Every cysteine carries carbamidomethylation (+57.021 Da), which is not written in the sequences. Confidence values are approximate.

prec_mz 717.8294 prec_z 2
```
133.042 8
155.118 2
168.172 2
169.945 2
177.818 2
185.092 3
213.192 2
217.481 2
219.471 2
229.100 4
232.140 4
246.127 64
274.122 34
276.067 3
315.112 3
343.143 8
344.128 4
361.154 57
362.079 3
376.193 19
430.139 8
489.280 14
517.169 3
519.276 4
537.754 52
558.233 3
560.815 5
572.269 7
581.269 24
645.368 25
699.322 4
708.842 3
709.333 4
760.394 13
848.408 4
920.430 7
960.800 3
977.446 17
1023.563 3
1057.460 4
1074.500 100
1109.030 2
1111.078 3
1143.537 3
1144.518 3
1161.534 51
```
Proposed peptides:
1. CLSPGCDGVLGSGR | 0.99
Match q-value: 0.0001
Measured neutral mass: 1433.644 Da
Order not fixed by the main ion series: C1-L2, G8-V9, G11-S12, G13-R14
Annotation: 133.042 a1, 185.092 internal SP, 232.140 y2, 246.127 a2, 274.122 b2, 276.067 internal CD, 315.112 internal PGC, 343.143 b3-18, 361.154 b3, 376.193 y4, 430.139 internal PGCD, 489.280 y5, 537.754 y11^2, 572.269 y12-18^2, 581.269 y12^2, 645.368 y7, 760.394 y8, 920.430 y9, 977.446 y10, 1074.500 y11, 1161.534 y12

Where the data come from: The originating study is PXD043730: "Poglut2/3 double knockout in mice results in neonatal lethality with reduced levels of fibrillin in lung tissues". In terms of species, the sample is from Mus musculus. The enzyme used for digestion was trypsin. Precursors were fragmented using HCD; instrument: Q Exactive.